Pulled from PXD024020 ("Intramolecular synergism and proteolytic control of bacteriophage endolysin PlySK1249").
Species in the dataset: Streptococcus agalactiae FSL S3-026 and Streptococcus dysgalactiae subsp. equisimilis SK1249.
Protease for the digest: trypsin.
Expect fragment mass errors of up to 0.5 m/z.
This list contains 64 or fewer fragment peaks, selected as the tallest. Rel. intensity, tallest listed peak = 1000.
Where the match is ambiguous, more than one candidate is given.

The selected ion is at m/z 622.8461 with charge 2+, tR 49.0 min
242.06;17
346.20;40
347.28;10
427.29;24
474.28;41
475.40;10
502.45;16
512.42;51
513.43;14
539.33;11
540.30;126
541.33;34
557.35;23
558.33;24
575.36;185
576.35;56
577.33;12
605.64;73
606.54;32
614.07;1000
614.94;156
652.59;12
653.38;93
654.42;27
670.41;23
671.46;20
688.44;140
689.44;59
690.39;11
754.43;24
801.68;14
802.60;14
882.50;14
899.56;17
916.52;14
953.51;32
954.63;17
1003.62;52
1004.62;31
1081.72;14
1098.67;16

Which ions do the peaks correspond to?
m/z 346.20: y3
m/z 474.28: y4
m/z 575.36: y5
m/z 688.44: y6
m/z 1003.62: y9
m/z 558.33: y5-NH3
m/z 427.29: b4-NH3
m/z 539.33: b5-H2O
m/z 540.30: b5-NH3
m/z 653.38: b6-NH3
m/z 754.43: b7-NH3
m/z 953.51: b9-NH3
m/z 614.07: precursor-H2O^2
m/z 475.40: y4 M+1
m/z 541.33: b5-NH3 M+1
m/z 576.35: y5 M+1
m/z 654.42: b6-NH3 M+1
m/z 689.44: y6 M+1
m/z 954.63: b9-NH3 M+1
m/z 1004.62: y9 M+1

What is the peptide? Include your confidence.
QLSDIITQAQK (prob. 99%)